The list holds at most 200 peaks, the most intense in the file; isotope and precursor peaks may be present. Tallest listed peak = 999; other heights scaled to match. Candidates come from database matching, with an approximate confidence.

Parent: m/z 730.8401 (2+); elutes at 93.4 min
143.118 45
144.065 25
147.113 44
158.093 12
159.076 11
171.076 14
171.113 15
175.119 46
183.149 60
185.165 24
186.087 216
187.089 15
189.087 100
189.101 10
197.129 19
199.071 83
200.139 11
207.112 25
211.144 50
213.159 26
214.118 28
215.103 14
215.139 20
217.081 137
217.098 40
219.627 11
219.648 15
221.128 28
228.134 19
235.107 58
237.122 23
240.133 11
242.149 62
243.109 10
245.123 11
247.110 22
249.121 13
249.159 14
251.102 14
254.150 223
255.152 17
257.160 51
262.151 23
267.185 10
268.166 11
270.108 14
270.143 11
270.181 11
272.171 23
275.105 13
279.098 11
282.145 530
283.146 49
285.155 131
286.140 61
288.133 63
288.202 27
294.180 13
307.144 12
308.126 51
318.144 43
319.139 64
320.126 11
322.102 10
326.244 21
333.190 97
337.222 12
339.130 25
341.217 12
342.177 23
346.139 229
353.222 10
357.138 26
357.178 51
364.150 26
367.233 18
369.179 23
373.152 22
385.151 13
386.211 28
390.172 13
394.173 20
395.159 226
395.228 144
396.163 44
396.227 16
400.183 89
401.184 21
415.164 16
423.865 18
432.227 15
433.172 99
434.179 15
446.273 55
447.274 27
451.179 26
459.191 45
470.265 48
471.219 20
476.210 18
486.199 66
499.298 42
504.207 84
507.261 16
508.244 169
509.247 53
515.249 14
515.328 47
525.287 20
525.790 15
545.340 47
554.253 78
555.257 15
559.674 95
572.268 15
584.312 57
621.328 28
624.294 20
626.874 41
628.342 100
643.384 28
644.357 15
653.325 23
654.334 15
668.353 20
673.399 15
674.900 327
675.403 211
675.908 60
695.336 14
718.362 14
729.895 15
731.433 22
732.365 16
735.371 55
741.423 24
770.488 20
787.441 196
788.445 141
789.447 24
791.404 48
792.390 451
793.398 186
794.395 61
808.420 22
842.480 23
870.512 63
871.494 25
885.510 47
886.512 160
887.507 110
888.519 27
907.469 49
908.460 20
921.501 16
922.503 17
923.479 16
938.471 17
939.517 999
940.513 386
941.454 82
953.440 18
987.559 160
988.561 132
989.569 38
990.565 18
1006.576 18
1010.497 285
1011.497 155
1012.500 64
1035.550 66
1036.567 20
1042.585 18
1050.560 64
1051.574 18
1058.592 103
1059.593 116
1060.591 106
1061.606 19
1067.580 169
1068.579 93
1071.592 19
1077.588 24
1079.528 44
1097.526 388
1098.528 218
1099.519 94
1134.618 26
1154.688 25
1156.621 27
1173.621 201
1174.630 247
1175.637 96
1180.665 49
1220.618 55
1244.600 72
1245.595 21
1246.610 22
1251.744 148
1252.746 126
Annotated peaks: 147.113 is y1 +K, 307.144 is y2 +C[Carbamidomethyl], 394.173 is y3 +S, 507.261 is y4 +L, 735.371 is y6 +N[Deamidated]I, 792.390 is y7 +G, 1010.497 is y9 +AF, 1097.526 is y10 +S, 1244.600 is y11 +F, 217.081 is b2 +DT, 364.150 is b3 +F, 451.179 is b4 +S, 199.071 is b2-H2O, 346.139 is b3-H2O, 433.172 is b4-H2O, 504.207 is b5-H2O, 189.087 is a2, 286.140 is internal-GN[Deamidated]I, 320.126 is internal-FGN[Deamidated], 434.179 is b4-H2O 13C, 793.398 is y7 13C, 794.395 is y7 13C2, 1011.497 is y9 13C, 1012.500 is y9 13C2, 1098.528 is y10 13C, 1245.595 is y11 13C
Peptide: DTFSAFGN[Deamidated]ILSC[Carbamidomethyl]K
Est. probability: 99%
Molecular formula: C64H97N15O22S
Error: +0.2 ppm
Backbone bonds with an ion: 9 of 12
Precursor neutral mass: 1459.666 Da
Residues the ladder does not order: D1-T2, A5-F6, N8-I9

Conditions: Species of origin: Homo sapiens. The sample: strain: NB4; material: cells; medium: RPMI-1640; method: label-free nanoLC-MS/MS, Q Exactive, Top10 HCD. Fragmentation used: HCD.